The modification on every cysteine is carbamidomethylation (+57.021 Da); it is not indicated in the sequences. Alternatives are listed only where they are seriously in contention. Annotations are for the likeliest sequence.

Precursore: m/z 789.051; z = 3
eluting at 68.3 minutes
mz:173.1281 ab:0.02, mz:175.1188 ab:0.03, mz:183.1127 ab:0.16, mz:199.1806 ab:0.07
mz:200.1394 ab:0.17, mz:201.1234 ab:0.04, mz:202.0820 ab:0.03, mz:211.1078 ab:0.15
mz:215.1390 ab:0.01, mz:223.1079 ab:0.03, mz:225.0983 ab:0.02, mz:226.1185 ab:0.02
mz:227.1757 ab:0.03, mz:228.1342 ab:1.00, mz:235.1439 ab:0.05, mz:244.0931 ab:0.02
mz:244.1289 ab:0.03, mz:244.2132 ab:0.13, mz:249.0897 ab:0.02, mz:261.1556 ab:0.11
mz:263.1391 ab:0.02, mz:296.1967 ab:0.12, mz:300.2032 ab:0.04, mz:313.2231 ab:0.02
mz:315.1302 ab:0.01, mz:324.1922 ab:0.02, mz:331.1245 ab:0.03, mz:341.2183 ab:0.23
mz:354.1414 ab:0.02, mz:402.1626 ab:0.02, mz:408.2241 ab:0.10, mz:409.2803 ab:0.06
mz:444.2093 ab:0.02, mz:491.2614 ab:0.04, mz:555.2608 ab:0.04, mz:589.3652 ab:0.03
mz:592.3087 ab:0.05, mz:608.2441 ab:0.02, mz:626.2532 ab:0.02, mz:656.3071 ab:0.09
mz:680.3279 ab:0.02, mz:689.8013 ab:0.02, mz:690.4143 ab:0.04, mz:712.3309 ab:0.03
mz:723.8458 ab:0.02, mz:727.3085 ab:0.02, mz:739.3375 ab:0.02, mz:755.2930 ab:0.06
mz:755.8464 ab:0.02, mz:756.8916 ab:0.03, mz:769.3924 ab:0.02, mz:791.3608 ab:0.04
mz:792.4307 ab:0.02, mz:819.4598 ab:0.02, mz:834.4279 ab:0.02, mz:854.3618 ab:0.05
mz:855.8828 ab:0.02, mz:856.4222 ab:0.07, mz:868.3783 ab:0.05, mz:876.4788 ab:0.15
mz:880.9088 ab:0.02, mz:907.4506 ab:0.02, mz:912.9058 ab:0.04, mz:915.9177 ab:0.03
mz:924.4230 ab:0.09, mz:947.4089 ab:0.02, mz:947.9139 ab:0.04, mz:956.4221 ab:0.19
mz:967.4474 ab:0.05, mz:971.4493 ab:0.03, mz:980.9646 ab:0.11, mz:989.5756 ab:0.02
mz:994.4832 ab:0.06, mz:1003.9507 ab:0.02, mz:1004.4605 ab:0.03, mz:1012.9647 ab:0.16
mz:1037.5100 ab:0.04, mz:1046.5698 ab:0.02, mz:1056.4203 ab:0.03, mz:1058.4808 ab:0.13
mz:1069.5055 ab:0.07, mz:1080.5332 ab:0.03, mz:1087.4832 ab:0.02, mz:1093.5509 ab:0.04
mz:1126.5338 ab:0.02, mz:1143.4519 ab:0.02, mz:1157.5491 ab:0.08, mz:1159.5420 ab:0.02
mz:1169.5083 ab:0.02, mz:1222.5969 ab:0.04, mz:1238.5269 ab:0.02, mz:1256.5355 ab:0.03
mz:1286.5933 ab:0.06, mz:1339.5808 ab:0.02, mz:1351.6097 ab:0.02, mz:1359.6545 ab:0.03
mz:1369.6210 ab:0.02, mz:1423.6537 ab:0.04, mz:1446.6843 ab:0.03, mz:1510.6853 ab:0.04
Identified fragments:
* 261.1556 = y2 +NK
* 408.2241 = y3 +F
* 555.2608 = y4 +M(ox)
* 656.3071 = y5 +T
* 769.3924 = y6 +I
* 856.4222 = y7 +S
* 971.4493 = y8 +D
* 1058.4808 = y9 +S
* 1157.5491 = y10 +V
* 1286.5933 = y11 +E
* 1423.6537 = y12 +H
* 712.3309 = y12^2
* 1510.6853 = y13 +S
* 755.8464 = y13^2
* 791.3608 = y14^2 +A
* 855.8828 = y15^2 +E
* 912.9058 = y16^2 +N
* 956.4221 = y17^2 +S
* 1012.9647 = y18^2 +L
* 1069.5055 = y19^2 +I
* 1126.5338 = y20^2 +N
* 228.1342 = b2 +LN
* 341.2183 = b3 +I
* 244.1289 = y2-NH3
* 491.2614 = y4-CH4SO
* 592.3087 = y5-CH4SO
* 907.4506 = y8-CH4SO
* 994.4832 = y9-CH4SO
* 1093.5509 = y10-CH4SO
* 1222.5969 = y11-CH4SO
* 1359.6545 = y12-CH4SO
* 680.3279 = y12-CH4SO^2
* 1446.6843 = y13-CH4SO
* 723.8458 = y13-CH4SO^2
* 880.9088 = y16-CH4SO^2
* 924.4230 = y17-CH4SO^2
* 947.4089 = y17-H2O^2
* 947.9139 = y17-NH3^2
* 980.9646 = y18-CH4SO^2
* 1003.9507 = y18-H2O^2
* 1004.4605 = y18-NH3^2
* 1037.5100 = y19-CH4SO^2
* 211.1078 = b2-NH3
* 324.1922 = b3-NH3
* 200.1394 = a2
* 313.2231 = a3
* 173.1281 = internal LS-CO
* 183.1127 = internal LS-H2O
* 199.1806 = internal IL-CO
* 201.1234 = internal LS
* 202.0820 = internal SN
* 215.1390 = internal IT
* 225.0983 = internal SH
* 227.1757 = internal IL
* 244.0931 = internal NE
* 249.0897 = internal TM(ox)
* 315.1302 = internal NEA
* 331.1245 = internal SNE
* 354.1414 = internal SHE
* 402.1626 = internal SNEA
* 444.2093 = internal LSNE
Likeliest peptide: LNILSNEASHEVSDSITM(ox)FNK, 99%
Elemental formula: C100H161N27O37S
Share of listed intensity explained: 75%
Cleavages seen: 19 of 20
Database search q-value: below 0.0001
Protein match: Ral GTPase-activating protein subunit alpha/beta N-terminal domain-containing protein (EHI_140360, C4M484)
Location: 624-644
Order taken from the database: N20-K21
Looks chimeric with: YVNDLHNSFSNSLGETSTLLR, 3+, precursor 789.72. Ions: y1 175.1188, b2 263.1391, y5 589.3652, y6 690.4143, y7 819.4598, y8 876.4788

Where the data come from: The sample was prepared from Entamoeba histolytica HM-1:IMSS. The sample: strain: HM-1:IMSS; material: trophozoites; genotype: empty vector (pEhEx-HA mock); treatment: DSP crosslinking; medium: BIS medium; extract: anti-HA co-immunoprecipitation eluate. Protease used: trypsin. The spectra were recorded on Orbitrap Fusion Lumos.